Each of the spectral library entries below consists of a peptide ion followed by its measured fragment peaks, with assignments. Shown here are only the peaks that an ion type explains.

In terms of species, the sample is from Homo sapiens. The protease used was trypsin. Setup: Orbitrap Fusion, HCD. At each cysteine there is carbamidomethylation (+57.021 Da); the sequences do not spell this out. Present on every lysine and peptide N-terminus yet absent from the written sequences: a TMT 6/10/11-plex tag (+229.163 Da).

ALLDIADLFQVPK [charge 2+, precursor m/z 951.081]
120.081 (3.1) Imm-F,
230.170 (16.8) whole tag,
273.212 (3.9) a1,
276.134 (2.6) int FQ,
300.155 (1.3) int DIA,
301.207 (13.3) b1,
376.276 (7.1) y1,
386.297 (3.2) a2,
389.218 (1.2) int LFQ,
414.291 (16.3) b2,
415.182 (1.2) int DIAD,
473.328 (100.0) y2,
499.383 (1.5) a3,
527.375 (12.3) b3,
572.397 (13.5) y3,
642.402 (45.2) b4,
683.430 (2.7) y4-NH3,
700.456 (8.0) y4,
727.493 (1.9) a5,
755.488 (16.1) b5,
826.525 (12.3) b6,
847.525 (9.7) y5,
941.551 (47.7) b7,
942.073 (4.6) p-H2O^2,
960.608 (10.4) y6,
1026.639 (1.5) a8,
1054.635 (25.5) b8,
1075.632 (5.9) y7,
1146.672 (10.2) y8,
1201.703 (19.7) b9,
1259.754 (9.8) y9,
1301.768 (4.1) a10,
1329.762 (24.1) b10,
1374.787 (5.7) y10,
1400.837 (1.5) a11,
1410.814 (1.2) b11-H2O,
1428.830 (21.6) b11,
1487.861 (3.0) y11,
1600.958 (2.5) y12
Chance of being right: 99%

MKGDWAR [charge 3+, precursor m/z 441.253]
112.087 (4.9) Imm-R-NH3,
158.092 (9.3) y1-NH3,
159.092 (10.3) Imm-W,
175.119 (40.8) y1,
229.129 (4.0) y2-NH3,
230.170 (27.7) whole tag,
246.156 (3.2) y2,
333.215 (3.0) a1,
361.211 (3.3) b1,
432.235 (50.6) y3,
445.762 (100.0) b4^2,
481.275 (5.6) y6^2,
538.802 (20.4) b5^2,
574.321 (11.5) b6^2,
604.285 (5.5) y5
Chance of being right: 99%

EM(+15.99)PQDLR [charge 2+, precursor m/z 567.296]
158.092 (1.8) y1-NH3,
175.119 (9.4) y1,
230.170 (6.2) whole tag,
271.176 (2.2) y2-NH3,
288.203 (68.9) y2,
331.217 (4.1) a1,
341.146 (1.1) int PQD,
359.212 (4.8) b1,
442.249 (2.9) b2-CH4SO,
506.249 (3.1) b2,
535.295 (100.0) p-CH4SO^2,
558.288 (1.2) p-H2O^2,
628.340 (2.8) y5,
667.360 (1.4) b4-CH4SO,
711.381 (2.8) y6-CH4SO,
731.361 (1.1) b4,
782.388 (48.0) b5-CH4SO,
846.387 (18.4) b5,
895.472 (1.7) b6-CH4SO
Chance of being right: 99%

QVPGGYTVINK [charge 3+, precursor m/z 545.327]
136.076 (30.4) Imm-Y,
173.128 (6.5) int TV-CO,
185.165 (5.1) int VI-CO,
201.123 (3.5) int TV,
212.103 (3.3) int PGG,
213.160 (2.3) int VI,
230.170 (20.2) whole tag,
247.107 (4.4) int YT-H2O,
265.118 (2.4) int YT,
302.205 (3.1) y3^2,
358.228 (12.5) b1,
376.276 (35.6) y1,
429.303 (4.4) a2,
457.297 (63.9) b2,
473.292 (8.1) y2-NH3,
490.319 (100.0) y2,
586.376 (5.2) y3-NH3,
603.403 (82.0) y3,
611.372 (11.6) b4,
640.398 (2.1) a5,
668.394 (45.5) b5,
702.472 (18.7) y4,
803.523 (3.2) y5,
831.457 (28.6) b6,
904.513 (3.1) a7,
914.494 (36.1) b7-H2O,
932.505 (32.2) b7,
1003.577 (2.5) a8,
1013.563 (2.7) b8-H2O,
1031.573 (14.6) b8
Chance of being right: 99%